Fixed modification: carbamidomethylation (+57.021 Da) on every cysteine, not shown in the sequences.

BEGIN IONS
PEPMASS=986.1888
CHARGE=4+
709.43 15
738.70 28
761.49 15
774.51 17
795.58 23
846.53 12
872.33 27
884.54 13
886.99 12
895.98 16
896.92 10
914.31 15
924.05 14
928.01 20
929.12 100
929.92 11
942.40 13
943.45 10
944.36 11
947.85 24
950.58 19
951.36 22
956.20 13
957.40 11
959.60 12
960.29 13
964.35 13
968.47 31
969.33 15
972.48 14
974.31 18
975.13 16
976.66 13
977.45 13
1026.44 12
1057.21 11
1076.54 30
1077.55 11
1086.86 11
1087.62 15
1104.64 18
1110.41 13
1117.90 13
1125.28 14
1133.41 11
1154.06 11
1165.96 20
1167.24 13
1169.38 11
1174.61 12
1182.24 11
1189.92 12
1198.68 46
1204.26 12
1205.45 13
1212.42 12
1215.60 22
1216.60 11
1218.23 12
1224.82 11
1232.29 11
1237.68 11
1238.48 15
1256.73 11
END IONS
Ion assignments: 709.43 (y6), 872.33 (y7), 1076.54 (y19^2+), 1133.41 (y20^2+), 795.58 (b14^2+), 968.47 (y17-18^2+)
Top hit: DMAAFNERPIIFALSNPTSMSECSAEEAYNFSEGR 90%
Formula: C168H253N45O59S3; Monoisotopic mass: 3940.7342 Da; Mass error: -2.1 ppm; Explained intensity: 13%; Bond coverage: 5 of 34; Taxon: Magallana gigas; Measured neutral mass: 3940.726 Da; Stretches of unproven order: D1-L14, P17-A28, N30-R35

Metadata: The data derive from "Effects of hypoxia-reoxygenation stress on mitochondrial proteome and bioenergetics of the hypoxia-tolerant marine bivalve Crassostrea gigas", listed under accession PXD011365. This sample is of Magallana gigas origin. Proteolytic enzyme: trypsin. Low-resolution MS/MS; allow 0.5 m/z on fragment masses.